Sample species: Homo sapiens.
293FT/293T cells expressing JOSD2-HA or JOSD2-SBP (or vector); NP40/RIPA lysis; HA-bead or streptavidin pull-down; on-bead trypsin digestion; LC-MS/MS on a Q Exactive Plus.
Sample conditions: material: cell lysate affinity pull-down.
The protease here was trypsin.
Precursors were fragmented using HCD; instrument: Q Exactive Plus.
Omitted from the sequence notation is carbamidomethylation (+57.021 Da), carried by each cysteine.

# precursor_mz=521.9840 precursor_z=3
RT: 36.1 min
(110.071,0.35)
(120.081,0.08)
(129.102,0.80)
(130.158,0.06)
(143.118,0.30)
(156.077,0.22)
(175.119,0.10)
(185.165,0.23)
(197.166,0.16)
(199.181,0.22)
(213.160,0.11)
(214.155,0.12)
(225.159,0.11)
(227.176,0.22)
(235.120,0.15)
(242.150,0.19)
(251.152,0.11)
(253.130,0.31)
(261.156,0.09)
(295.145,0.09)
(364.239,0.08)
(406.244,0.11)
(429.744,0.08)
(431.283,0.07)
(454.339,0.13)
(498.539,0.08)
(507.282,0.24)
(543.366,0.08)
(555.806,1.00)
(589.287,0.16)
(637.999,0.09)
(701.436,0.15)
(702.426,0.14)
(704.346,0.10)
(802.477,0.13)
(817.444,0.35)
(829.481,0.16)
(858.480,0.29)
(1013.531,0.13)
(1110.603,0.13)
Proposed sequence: KLLVPPTLLHAQPH
Certainty: 0.90
Molecular formula: C74H122N20O17; Monoisotopic mass: 1562.9297 Da; Precursor error: +0.3 ppm; Protein match: Lysine-specific demethylase RSBN1L (RSBN1L, Q6PCB5); Measured neutral mass: 1562.930 Da; Specificity: one end was not made by the enzyme; Stretches of unproven order: K1-V4, P6-L9, H10-Q12
Interpreted peaks: 110.07 = immonium H; 156.08 = y_1; 225.16 = b_2-NH3; 235.12 = y_2-H2O; 253.13 = y_2; 295.15 = y_5++; 454.34 = b_4; 507.28 = y_9++; 555.81 = y_10++; 589.29 = y_5; 1110.60 = y_10